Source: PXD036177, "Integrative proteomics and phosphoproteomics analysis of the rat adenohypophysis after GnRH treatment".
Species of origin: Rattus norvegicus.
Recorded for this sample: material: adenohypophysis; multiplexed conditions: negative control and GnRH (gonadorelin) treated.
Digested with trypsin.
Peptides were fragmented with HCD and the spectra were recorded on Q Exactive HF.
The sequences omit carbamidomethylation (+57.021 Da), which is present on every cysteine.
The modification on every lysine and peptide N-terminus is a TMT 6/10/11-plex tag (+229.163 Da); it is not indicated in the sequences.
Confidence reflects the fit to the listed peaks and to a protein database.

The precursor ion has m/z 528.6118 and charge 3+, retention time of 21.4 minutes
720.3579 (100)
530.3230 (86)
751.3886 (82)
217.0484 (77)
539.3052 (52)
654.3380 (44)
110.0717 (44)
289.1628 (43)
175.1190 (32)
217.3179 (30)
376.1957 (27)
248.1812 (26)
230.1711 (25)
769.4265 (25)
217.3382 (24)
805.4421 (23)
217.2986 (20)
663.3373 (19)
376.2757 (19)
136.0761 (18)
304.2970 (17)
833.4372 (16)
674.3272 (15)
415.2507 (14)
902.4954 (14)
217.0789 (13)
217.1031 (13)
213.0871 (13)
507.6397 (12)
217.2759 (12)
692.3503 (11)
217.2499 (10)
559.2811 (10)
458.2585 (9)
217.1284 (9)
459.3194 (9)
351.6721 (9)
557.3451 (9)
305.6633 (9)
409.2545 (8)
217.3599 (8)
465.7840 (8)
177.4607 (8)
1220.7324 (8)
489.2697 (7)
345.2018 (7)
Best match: MQSSGIPDGGHIR, 0.99
Calculated monoisotopic mass: 1582.8089 Da
Mass error: +3.0 ppm
Bond coverage: 7 of 12
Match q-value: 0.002
From protein: E3 ubiquitin-protein ligase UBR4 (Ubr4, Q2TL32)
Location: 2741-2753
Species: Rattus norvegicus
Observed mass: 1582.814 Da
Stretches of unproven order: M1-Q2, G9-I12
Marked peaks: 110.0717 [imm H], 175.1190 [y1], 230.1711 [tag ion], 376.1957 [y7(2+)], 489.2697 [b2], 539.3052 [y5], 559.2811 [b3-NH3], 654.3380 [y6], 663.3373 [b4], 720.3579 [b5], 751.3886 [y7], 805.4421 [a6], 833.4372 [b6]